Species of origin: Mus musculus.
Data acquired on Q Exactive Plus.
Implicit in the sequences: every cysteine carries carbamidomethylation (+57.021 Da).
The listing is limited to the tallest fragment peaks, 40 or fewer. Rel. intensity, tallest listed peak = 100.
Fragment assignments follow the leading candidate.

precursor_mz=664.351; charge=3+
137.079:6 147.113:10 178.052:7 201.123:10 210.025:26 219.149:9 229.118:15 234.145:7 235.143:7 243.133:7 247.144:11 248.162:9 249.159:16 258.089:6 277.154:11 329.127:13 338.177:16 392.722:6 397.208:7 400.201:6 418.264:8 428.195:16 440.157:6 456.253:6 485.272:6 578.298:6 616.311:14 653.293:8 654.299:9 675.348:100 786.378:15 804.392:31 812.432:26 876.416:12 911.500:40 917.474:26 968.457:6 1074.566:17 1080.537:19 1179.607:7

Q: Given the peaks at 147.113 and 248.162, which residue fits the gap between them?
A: The gap equals 101.049 and corresponds to threonine (T), which has a residue mass of 101.048.

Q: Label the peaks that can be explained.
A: y1 +K = 147.113 | y2 +T = 248.162 | y4 +AV = 418.264 | y5 +C = 578.298 | y6 +P = 675.348 | y6++ = 338.177 | y7 +E = 804.392 | y8 +L = 917.474 | y9 +Y = 1080.537 | y10 +V = 1179.607 | b2 +LD = 229.118 | b5 +AGK = 485.272 | b6 +M = 616.311 | b8 +PV = 812.432 | b9 +V = 911.500 | b9++ = 456.253 | b10 +Y = 1074.566 | y7-H2O = 786.378 | a2 = 201.123 | LE internal = 243.133 | YL-CO internal = 249.159 | PC internal = 258.089 | YL internal = 277.154 | PCA internal = 329.127 | PCAV internal = 428.195

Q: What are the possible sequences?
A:
1) LDAGKMPVVYLEPCAVTK, probability 99%

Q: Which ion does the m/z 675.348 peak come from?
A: m/z 675.348 represents y6, namely the last 6 residues (PCAVTK), charge 1+.

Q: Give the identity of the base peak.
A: m/z 675.348 corresponds to y6, i.e. the last 6 residues (PCAVTK), charge 1+.

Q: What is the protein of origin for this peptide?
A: MAX gene-associated protein (Mga, A2AWL7), residues 459 to 476.

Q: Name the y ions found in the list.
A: y1, y2, y4, y5, y6, y7, y8, y9 and y10.